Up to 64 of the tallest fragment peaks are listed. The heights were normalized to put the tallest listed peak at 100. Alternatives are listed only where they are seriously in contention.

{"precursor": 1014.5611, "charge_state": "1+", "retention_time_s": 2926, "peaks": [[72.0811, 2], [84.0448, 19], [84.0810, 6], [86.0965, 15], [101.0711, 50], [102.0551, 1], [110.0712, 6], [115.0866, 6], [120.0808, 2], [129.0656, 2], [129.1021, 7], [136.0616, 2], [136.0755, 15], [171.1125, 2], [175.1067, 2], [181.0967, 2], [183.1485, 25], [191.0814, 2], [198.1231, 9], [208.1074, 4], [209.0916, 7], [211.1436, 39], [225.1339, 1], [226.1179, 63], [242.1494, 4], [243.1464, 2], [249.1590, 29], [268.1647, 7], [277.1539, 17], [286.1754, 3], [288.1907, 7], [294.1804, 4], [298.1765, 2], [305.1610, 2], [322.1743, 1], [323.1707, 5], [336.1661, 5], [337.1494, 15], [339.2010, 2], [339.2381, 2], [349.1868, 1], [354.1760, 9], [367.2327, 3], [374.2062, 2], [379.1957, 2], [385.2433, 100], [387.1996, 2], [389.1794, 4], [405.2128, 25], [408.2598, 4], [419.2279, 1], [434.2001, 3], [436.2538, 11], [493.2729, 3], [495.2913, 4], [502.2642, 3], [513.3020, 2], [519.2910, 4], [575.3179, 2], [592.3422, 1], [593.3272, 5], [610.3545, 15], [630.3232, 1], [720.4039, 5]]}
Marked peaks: {"y2 +GV": 175.1067, "y3 +L": 288.1907, "y4 +P": 385.2433, "y5 +Q": 513.3020, "y6 +P": 610.3545, "b2 +YI": 277.1539, "b3 +Q": 405.2128, "b4 +P": 502.2642, "b5 +Q": 630.3232, "y4-H2O": 367.2327, "y6-NH3": 593.3272, "a2": 249.1590, "PLG internal": 268.1647, "PQP internal": 323.1707, "IQP internal": 339.2010, "QPQ internal": 354.1760, "PQPL internal": 436.2538, "PQPLG internal": 493.2729, "immonium V": 72.0811, "immonium Q-NH3": 84.0448, "immonium L/I": 86.0965, "immonium Q": 101.0711, "immonium Y": 136.0755}
Top candidate: YIQPQPLGV (confidence 0.99)
Formula: C48H75N11O13
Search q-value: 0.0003
From protein: Aldehyde dehydrogenase family 3 member A2 (ALDH3A2, P51648)
Organism: Homo sapiens

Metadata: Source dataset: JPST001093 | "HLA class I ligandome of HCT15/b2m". The origin of the sample is Homo sapiens. A protease was not used on the sample before the peptides were measured. Instrument | Q Exactive.